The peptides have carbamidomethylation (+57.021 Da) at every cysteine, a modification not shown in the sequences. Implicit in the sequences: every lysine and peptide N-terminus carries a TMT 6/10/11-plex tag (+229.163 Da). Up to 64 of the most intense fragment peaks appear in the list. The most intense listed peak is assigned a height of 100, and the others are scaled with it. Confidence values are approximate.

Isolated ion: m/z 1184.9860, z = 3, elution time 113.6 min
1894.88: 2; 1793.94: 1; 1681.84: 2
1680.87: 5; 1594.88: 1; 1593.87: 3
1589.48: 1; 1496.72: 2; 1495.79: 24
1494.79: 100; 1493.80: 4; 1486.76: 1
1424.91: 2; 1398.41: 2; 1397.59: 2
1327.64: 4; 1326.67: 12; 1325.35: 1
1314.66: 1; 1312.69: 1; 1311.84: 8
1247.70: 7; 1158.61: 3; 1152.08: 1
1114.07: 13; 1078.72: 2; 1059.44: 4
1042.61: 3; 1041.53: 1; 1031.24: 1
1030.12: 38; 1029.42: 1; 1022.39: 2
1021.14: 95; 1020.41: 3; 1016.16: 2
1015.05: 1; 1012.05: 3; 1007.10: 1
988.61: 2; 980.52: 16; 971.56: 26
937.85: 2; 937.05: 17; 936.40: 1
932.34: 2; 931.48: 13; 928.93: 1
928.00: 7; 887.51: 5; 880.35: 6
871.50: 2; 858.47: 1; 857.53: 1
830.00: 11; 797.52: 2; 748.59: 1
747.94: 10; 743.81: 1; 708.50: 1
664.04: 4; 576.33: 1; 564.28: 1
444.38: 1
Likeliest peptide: QKGDTPASATAGDTLSVPAPAVQPEESLK (confidence 0.99)
Modifications: only the fixed ones; Monoisotopic mass: 3551.9291 Da; Mass error: +2.0 ppm; Explained intensity: 89%; Backbone bonds with an ion: 11 of 28; From protein: Isoform 2 of MICOS complex subunit MIC60 (IMMT, Q16891-2); Residues: 131-159; Precursor neutral mass: 3551.936 Da; Stretches of unproven order: Q1-D4, P6-D13, P18-A19, P20-A21, P24-K29
Identified fragments:
| m/z | ion |
|---|---|
| 931.48 | y6 |
| 1059.44 | y7 +Q |
| 1158.61 | y8 +V |
| 1326.67 | y10 +PA |
| 664.04 | y10^2 |
| 1494.79 | y12 +PA |
| 747.94 | y12^2 |
| 1593.87 | y13 +V |
| 1680.87 | y14 +S |
| 1793.94 | y15 +L |
| 887.51 | b4 |
| 988.61 | b5 +T |
| 830.00 | b13^2 |
| 880.35 | b14^2 +T |
| 937.05 | b15^2 +L |
| 980.52 | b16^2 +S |
| 1030.12 | b17^2 +V |
| 1114.07 | b19^2 +PA |
| 1247.70 | b22^2 +PAV |
| 1311.84 | b23^2 +Q |
| 1042.61 | y7-NH3 |
| 928.00 | b15-H2O^2 |
| 1021.14 | b17-H2O^2 |
| 971.56 | b5-NH3 or b16-H2O^2 |
| 932.34 | y6+i |
| 1327.64 | y10+i |
| 1495.79 | y12+i |
| 1594.88 | y13+i |
| 1681.84 | y14+i |

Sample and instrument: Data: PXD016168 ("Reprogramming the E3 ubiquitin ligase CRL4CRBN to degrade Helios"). This one is from Homo sapiens. Recorded for this sample: run type: fraction series; strain: Jurkat; material: cells; health: T-cell acute lymphoblastic leukemia cell line; time: 4 hours; tmt channels: vehicle (DMSO) x3, ALV1 1 µM, ALV2 1 µM; fraction: 4. Digestion was done with trypsin. The peptide ions were fragmented by CID; the mass spectrometer was Orbitrap Fusion Lumos. Fragment m/z values are accurate only to about 0.5.